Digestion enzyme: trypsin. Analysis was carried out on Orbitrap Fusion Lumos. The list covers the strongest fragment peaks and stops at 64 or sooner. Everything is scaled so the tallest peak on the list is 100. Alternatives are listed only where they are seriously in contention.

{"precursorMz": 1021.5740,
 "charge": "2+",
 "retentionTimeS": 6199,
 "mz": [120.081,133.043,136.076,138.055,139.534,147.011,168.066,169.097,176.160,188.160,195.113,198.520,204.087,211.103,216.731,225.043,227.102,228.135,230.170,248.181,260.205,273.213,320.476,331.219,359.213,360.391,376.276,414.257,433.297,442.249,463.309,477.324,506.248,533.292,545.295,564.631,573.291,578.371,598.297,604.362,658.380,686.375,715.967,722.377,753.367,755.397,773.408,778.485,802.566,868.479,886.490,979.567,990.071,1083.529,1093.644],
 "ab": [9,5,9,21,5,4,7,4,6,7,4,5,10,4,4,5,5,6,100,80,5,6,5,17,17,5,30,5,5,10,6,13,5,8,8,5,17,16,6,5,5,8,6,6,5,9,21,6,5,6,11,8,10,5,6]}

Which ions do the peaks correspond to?
m/z 376.276: y1
m/z 477.324: y2
m/z 578.371: y3
m/z 778.485: y5
m/z 979.567: y7
m/z 359.213: b1
m/z 506.248: b2
m/z 442.249: b2-CH4SO
m/z 573.291: b3-CH4SO
m/z 686.375: b4-CH4SO
m/z 773.408: b5-CH4SO
m/z 886.490: b6-CH4SO
m/z 331.219: a1
m/z 230.170: intact tag

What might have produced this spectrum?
{"(+229.16)-EM(+15.99)MLSIINSSITTK(+229.16)": "fairly high", "(+229.16)-EMM(+15.99)LSIINSSITTK(+229.16)": "very low"}
Localization is not certain.

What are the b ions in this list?
b1 and b2.